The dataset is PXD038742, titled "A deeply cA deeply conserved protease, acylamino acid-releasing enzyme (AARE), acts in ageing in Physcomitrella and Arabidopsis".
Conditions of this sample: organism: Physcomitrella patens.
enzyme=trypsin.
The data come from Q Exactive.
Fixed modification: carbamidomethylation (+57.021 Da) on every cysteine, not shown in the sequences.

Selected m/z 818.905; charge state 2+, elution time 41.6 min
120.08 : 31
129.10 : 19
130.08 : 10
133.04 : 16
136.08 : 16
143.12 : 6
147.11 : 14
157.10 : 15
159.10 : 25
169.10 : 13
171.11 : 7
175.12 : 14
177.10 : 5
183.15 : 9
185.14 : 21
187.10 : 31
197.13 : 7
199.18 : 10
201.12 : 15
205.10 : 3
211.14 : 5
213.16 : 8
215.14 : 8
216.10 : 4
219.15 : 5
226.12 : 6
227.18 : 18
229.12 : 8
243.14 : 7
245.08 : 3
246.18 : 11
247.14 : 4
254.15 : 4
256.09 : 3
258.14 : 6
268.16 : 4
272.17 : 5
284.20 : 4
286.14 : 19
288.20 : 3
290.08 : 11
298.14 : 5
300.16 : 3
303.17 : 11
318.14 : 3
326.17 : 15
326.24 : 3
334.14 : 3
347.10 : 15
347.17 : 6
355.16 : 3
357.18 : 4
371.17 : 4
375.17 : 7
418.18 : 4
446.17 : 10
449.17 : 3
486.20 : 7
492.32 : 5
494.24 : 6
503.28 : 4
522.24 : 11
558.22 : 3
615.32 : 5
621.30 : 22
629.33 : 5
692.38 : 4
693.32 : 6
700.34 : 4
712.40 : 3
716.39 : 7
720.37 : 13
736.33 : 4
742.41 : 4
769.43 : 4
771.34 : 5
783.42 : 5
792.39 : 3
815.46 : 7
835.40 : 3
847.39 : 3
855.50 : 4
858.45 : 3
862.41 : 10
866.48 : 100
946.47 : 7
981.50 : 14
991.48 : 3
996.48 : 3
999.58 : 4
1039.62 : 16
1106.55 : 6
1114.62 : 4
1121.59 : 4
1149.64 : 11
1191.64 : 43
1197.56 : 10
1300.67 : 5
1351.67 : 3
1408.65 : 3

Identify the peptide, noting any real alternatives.
VGECPLDPGGYFVVK, 0.99

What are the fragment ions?
| m/z | ion |
|---|---|
| 120.08 | imm. F |
| 129.10 | a2 |
| 130.08 | y1-NH3 |
| 133.04 | imm. C(cam) |
| 136.08 | imm. Y |
| 147.11 | y1 |
| 157.10 | b2 |
| 246.18 | y2 |
| 258.14 | a3 |
| 286.14 | b3 |
| 326.17 | internal-PLD |
| 347.10 | internal-GEC |
| 371.17 | internal-CPL |
| 375.17 | internal-PGGY |
| 418.18 | a4 |
| 446.17 | b4 |
| 486.20 | internal-CPLD |
| 492.32 | y4 |
| 522.24 | internal-PGGYF |
| 621.30 | internal-PGGYFV |
| 712.40 | y6 |
| 769.43 | y7 |
| 771.34 | b7 |
| 866.48 | y8 |
| 981.50 | y9 |
| 1191.64 | y11 |
| 1351.67 | y12 |
Probable second peptide in the scan: SVFGEDALVNVNIEK [z=2] - y4 503.28, y6 716.39, y7 815.46, y9 999.58, y12 1300.67